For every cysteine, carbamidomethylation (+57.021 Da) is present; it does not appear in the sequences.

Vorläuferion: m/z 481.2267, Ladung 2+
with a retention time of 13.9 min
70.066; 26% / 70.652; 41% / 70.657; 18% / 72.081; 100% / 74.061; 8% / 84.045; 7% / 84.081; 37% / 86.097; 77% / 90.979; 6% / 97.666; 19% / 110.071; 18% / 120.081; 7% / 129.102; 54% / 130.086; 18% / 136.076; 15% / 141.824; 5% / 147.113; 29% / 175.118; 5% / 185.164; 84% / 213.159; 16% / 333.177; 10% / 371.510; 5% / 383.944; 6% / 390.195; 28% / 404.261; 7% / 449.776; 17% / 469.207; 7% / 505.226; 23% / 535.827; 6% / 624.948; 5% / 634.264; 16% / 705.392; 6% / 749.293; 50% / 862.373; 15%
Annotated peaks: 72.081 = imm. V; 84.045 = imm. E-18; 84.081 = imm. K-17; 86.097 = imm. L/I; 129.102 = y1-18; 130.086 = y1-17; 147.113 = y1; 185.164 = a2; 213.159 = b2; 333.177 = y3; 390.195 = y4; 505.226 = y5; 634.264 = y6; 749.293 = y7; 862.373 = y8
Shortlist:
1. VLDEN[Deamidated]GGEK: high
Monoisotopic mass: 960.4400 Da; Mass error: -1.2 ppm; Backbone bonds with an ion: 7 of 8; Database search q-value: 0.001; Measured neutral mass: 960.439 Da

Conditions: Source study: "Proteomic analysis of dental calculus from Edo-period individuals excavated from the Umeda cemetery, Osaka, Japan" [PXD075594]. The sample: organism: Homo sapiens; material: dental calculus (archaeological). Proteins were proteolysed with trypsin. MS instrument: Q Exactive Plus | fragmentation: HCD.